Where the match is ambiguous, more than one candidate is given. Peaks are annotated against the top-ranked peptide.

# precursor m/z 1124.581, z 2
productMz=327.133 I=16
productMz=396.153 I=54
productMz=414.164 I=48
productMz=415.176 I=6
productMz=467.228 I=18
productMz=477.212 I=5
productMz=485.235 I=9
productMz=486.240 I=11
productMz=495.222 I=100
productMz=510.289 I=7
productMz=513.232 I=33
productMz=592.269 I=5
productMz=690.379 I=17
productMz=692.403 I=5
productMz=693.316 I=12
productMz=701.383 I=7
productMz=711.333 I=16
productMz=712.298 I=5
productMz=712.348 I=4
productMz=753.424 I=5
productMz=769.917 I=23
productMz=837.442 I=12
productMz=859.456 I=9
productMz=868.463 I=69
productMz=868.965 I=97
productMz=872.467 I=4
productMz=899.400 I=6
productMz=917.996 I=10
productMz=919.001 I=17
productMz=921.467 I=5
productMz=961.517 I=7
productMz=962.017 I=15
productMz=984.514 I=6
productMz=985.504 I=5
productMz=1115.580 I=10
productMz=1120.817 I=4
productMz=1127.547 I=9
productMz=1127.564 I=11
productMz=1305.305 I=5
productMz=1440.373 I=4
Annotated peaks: b(2) (327.133), b(3)-H2O (396.153), b(3) (414.164), a(4) (485.235), b(4)-H2O (495.222), int. PTPLT (510.289), b(4) (513.232), b(5)-H2O (592.269), y(6) (690.379), b(6)-H2O (693.316), int. PLTELF (701.383), b(6) (711.333), y(7) (837.442), y(15)-H2O^2 (859.456), y(15)^2 (868.463), y(15)^2 M+1 (868.965), y(16)^2 (917.996), b(8) (921.467), y(17)^2 (961.517), y(17)^2 M+1 (962.017), y(8) (984.514), precursor-H2O^2 (1115.580)
Top hit: YYSVPTPLTELFFNTTINK
Estimated confidence: probable
Not ruled out: none found
Chemical formula: C107H158N22O31; Monoisotopic mass: 2247.1463 Da; Share of listed intensity explained: 79%; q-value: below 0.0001; Precursor neutral mass: 2247.147 Da

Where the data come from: The sample derives from Flavobacterium sp. F52. Experimental condition: strain: DSM2064 (UW101); material: whole cells; medium: minimal A medium with xyloglucan. Proteolytic enzyme: trypsin. Instrument of acquisition: Orbitrap Fusion.